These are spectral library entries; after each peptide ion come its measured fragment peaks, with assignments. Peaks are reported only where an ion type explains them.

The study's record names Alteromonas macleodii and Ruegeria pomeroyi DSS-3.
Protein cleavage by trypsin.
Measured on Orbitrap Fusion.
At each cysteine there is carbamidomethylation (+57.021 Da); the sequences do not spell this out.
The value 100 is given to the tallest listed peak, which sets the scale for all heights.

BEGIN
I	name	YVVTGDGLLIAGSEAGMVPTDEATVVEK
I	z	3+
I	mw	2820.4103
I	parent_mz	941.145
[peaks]
199.071 : 5 (int(SE-H2O));
199.107 : 5 (int(PT));
201.123 : 5 (int(VT));
216.098 : 8 (int(AGS));
217.081 : 4 (int(SE));
235.144 : 22 (a2+);
258.145 : 5 (y2-H2O+);
263.139 : 25 (b2+);
276.155 : 5 (y2+);
314.134 : 6 (int(PTD));
343.162 : 6 (int(GDGL));
345.138 : 5 (int(AGSE));
362.207 : 7 (b3+);
375.224 : 10 (y3+);
443.176 : 9 (int(PTDE));
463.256 : 4 (b4+);
474.292 : 5 (y4+);
514.210 : 10 (int(PTDEA));
544.777 : 25 (y10++);
575.340 : 7 (y5+);
646.380 : 6 (y6+);
775.422 : 7 (y7+);
805.408 : 9 (b8+);
890.444 : 7 (y8+);
900.474 : 7 (b9-H2O+);
918.494 : 14 (b9+);
991.491 : 8 (y9+);
1031.574 : 12 (b10+);
1070.528 : 5 (y10-H2O+);
1088.546 : 100 (y10+);
1102.614 : 5 (b11+);
1187.612 : 12 (y11+);
1318.658 : 5 (y12+);
1503.770 : 5 (b16+);
1504.784 : 6 (b16+ M+1)
END
Posterior probability: 99%

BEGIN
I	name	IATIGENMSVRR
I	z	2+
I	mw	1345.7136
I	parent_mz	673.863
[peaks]
157.133 : 42 (a2+);
173.092 : 11 (int(AT));
175.119 : 100 (y1+);
185.128 : 75 (b2+);
187.144 : 42 (int(TI-CO));
215.139 : 12 (int(TI));
268.165 : 56 (b3-H2O+);
286.176 : 67 (b3+);
381.706 : 36 (y6++);
401.203 : 65 (int(TIGE));
474.735 : 12 (y8++);
500.293 : 12 (y4-NH3+);
531.280 : 21 (y9++);
581.803 : 49 (y10++);
617.321 : 39 (y11++);
664.859 : 35 (precursor-H2O++);
665.356 : 48 (precursor-NH3++);
745.374 : 20 (y6-NH3+);
762.400 : 16 (y6+);
874.413 : 15 (y7-NH3+);
931.440 : 85 (y8-NH3+);
948.468 : 34 (y8+);
1044.525 : 22 (y9-NH3+);
1061.552 : 12 (y9+);
1145.575 : 26 (y10-NH3+);
1172.611 : 22 (b11+);
1216.620 : 17 (y11-NH3+)
END
Posterior probability: 99%

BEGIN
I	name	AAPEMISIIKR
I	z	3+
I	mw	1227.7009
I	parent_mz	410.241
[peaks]
158.092 : 6 (y1-NH3+);
173.129 : 9 (int(IS-CO));
175.119 : 65 (y1+);
199.107 : 60 (int(PE-CO));
201.123 : 7 (int(IS));
208.652 : 8 (y3++);
217.137 : 25 (int(MI-CO));
227.102 : 83 (int(PE));
233.095 : 17 (int(EM-CO));
242.186 : 4 (int(IK));
243.079 : 3 (int(EM-H2O));
245.132 : 7 (int(MI));
261.090 : 15 (int(EM));
265.195 : 3 (y4++);
286.187 : 10 (y2-NH3+);
303.214 : 43 (y2+);
308.710 : 12 (y5++);
332.163 : 5 (int(MIS));
358.143 : 45 (int(PEM));
362.882 : 51 (y9+++);
365.252 : 10 (y6++);
399.271 : 7 (y3-NH3+);
416.298 : 71 (y3+);
430.773 : 13 (y7++);
471.228 : 10 (int(PEMI));
486.289 : 19 (y8-H2O++);
495.294 : 13 (y8++);
543.820 : 11 (y9++);
558.258 : 11 (int(PEMIS));
598.405 : 4 (y5-H2O+);
599.389 : 6 (y5-NH3+);
616.413 : 100 (y5+);
729.497 : 45 (y6+);
860.537 : 44 (y7+);
989.580 : 27 (y8+)
END
Posterior probability: 99%